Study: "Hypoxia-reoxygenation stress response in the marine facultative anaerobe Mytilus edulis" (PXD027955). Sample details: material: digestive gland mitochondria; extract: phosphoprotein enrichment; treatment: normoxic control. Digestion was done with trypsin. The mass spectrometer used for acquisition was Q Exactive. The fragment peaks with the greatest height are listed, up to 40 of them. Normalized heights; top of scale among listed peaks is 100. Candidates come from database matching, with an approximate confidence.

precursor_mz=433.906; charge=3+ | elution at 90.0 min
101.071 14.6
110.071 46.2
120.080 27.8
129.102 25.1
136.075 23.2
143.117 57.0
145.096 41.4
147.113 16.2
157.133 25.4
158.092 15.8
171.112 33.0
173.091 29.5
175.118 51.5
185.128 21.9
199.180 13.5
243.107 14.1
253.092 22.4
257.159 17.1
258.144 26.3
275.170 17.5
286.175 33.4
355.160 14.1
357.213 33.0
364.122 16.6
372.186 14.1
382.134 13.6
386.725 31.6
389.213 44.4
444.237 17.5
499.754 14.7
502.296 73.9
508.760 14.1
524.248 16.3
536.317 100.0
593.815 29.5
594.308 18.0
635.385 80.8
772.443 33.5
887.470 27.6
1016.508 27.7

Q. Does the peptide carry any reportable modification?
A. None to report.

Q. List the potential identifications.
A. LGLEDHVTFLR, probability 0.99

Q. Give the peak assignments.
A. immonium H = 110.071; immonium F = 120.080; a2 = 143.117; y1-17 = 158.092; b2 = 171.112; y1 = 175.118; int DH = 253.092; int EDH-18 = 364.122; int EDH = 382.134; y6(2+) = 386.725; y7(2+) = 444.237; y8-18(2+) = 499.754; y8(2+) = 508.760; y4 = 536.317; y10(2+) = 593.815; y5 = 635.385; y6 = 772.443; y7 = 887.470; y8 = 1016.508
Further peaks fit a co-eluting peptide: TAIAIDTIINQK (3+), giving y1 = 147.113; b2 = 173.091; y2 = 275.170; b3 = 286.175; b4 = 357.213; y3 = 389.213; y4 = 502.296